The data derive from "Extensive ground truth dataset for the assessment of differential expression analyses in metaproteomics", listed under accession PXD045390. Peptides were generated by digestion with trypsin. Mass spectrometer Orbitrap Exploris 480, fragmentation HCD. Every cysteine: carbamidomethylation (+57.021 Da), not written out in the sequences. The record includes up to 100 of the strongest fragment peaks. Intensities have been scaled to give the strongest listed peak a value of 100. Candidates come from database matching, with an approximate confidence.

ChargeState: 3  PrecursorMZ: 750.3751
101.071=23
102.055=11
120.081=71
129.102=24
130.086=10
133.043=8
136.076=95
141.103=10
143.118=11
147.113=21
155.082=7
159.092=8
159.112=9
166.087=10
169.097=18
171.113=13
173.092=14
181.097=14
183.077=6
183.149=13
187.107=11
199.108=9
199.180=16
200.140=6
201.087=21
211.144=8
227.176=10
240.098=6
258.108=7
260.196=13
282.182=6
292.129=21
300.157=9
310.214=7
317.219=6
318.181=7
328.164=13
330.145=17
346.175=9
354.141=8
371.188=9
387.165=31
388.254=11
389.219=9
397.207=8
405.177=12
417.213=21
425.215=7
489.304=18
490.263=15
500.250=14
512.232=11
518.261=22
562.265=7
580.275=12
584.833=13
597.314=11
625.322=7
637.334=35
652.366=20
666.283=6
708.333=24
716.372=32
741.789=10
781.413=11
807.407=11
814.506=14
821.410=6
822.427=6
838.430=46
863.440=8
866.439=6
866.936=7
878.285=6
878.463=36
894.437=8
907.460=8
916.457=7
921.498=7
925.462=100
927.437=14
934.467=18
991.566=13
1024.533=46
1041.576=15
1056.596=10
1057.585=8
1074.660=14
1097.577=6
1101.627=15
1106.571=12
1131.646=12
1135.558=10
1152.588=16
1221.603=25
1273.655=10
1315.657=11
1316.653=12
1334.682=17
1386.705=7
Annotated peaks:
y1 +K	147.113
y2 +I	260.196
y3 +Q	388.254
y4 +T	489.304
y5 +Y	652.366
y6 +E	781.413
y7 +G	838.430
y8 +S	925.462
y9 +V	1024.533
y10 +Q	1152.588
y11 +Y	1315.657
y15 2+	866.439
b2 +EA	201.087
b4 +FG	405.177
b5 +L	518.261
b9	934.467
y1-H2O	129.102
y1-NH3	130.086
y7-NH3	821.410
y8-H2O	907.460
y10-NH3	1135.558
b2-H2O	183.077
b3-H2O	330.145
b4-H2O	387.165
b5-H2O	500.250
b9-H2O	916.457
a1	102.055
a2	173.092
a5	490.263
internal GL-CO	143.118
internal VS-CO	159.112
internal VS-H2O	169.097
internal GL	171.113
internal PT-H2O	181.097
internal LP-CO	183.149
internal VS	187.107
internal PT	199.108
internal LP	211.144
internal YQ	292.129
internal FGL	318.181
internal PTF-H2O	328.164
internal PTF	346.175
internal AFGL	389.219
internal PTFA	417.213
internal PTFAY	580.275
internal PTFAYQ	708.333
imm. Q	101.071
imm. F	120.081
imm. Y	136.076
y15 2+ isotope	866.936
y11 isotope	1316.653
Suggested sequence: EAFGLPTFAYQVSGEYTQIK
How sure: high
PTMs: none; Chemical formula: C105H153N23O32; Intensity explained: 64%; Observed mass: 2248.103 Da